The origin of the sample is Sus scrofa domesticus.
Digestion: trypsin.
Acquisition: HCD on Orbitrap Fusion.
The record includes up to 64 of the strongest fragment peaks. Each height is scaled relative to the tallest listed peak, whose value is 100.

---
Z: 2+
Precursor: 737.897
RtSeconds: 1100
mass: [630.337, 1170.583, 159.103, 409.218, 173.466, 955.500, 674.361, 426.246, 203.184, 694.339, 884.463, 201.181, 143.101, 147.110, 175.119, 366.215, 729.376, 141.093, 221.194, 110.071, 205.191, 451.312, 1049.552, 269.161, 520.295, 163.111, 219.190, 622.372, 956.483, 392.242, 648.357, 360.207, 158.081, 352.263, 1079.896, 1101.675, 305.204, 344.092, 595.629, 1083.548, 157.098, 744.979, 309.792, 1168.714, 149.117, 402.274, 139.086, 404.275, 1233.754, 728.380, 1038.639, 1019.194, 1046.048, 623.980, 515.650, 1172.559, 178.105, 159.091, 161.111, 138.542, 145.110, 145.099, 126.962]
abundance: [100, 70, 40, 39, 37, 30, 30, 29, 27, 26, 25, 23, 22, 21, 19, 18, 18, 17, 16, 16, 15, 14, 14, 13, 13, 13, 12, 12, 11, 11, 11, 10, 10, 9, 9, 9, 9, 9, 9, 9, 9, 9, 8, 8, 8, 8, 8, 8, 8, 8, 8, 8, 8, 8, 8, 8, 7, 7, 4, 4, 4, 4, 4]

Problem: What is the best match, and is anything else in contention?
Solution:
1. [+304.2054]-SQAGVSSGAPPGR: 0.99

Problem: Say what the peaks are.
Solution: 175.119 (y1); 426.246 (y4); 728.380 (y8); 884.463 (y10); 955.500 (y11); 1083.548 (y12); 392.242 (b1); 520.295 (b2); 648.357 (b4); 1049.552 (b9); 409.218 (y4-NH3); 729.376 (p-NH3(2+))

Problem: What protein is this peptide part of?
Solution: Nuclear mitotic apparatus protein 1 (NUMA1, A0A0B8RSH5), residues 1867 to 1879.

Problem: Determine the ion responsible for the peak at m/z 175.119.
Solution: What appears at m/z 175.119 is y1, namely the last residue (R), charge 1+.

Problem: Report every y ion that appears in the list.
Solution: y1, y4, y8, y10, y11 and y12.